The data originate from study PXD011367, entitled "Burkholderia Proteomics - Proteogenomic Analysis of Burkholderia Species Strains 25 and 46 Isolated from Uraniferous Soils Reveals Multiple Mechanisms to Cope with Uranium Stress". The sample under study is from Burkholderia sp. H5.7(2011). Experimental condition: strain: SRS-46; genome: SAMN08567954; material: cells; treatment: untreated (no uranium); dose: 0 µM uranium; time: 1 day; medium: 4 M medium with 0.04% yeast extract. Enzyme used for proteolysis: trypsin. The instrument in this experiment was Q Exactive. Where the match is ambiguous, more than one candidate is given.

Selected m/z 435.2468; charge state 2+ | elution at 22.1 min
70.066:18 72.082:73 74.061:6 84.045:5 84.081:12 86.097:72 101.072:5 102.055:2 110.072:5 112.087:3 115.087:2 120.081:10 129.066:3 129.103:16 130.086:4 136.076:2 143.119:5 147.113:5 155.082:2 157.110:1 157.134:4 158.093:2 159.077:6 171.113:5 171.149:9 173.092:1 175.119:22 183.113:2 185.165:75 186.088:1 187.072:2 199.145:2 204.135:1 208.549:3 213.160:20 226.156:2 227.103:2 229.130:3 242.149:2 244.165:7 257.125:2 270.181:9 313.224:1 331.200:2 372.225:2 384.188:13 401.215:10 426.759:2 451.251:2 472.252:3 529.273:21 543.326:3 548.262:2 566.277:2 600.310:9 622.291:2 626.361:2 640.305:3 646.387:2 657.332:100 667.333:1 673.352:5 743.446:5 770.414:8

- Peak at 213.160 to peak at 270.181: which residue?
  Spacing 57.021 -> glycine (G), residue mass 57.021.

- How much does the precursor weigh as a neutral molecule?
  That works out to 868.479 Da: (m/z − 1.00728) × 2.

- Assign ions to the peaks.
  y7 657.332, a2 185.165, imm. V 72.082, imm. L/I 86.097, y1 175.119, y5 529.273, b2 213.160, imm. P 70.066, y3-NH3 384.188, y3 401.215, b3 270.181, y6 600.310, y8 770.414, internal LG 171.113, imm. E-H2O 84.045, internal LG-CO 143.119, internal GA-CO 101.072, y4 472.252, internal GA 129.066, y7-NH3 640.305, imm. R-NH3 112.087, internal PE 227.103, y1-NH3 158.093, imm. E 102.055, internal GAGA 257.125, internal LGA 242.149, y1-H2O 157.110, internal GAG 186.088

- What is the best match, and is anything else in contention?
  VLGAGAPER (high)

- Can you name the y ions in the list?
  y1, y3, y4, y5, y6, y7 and y8.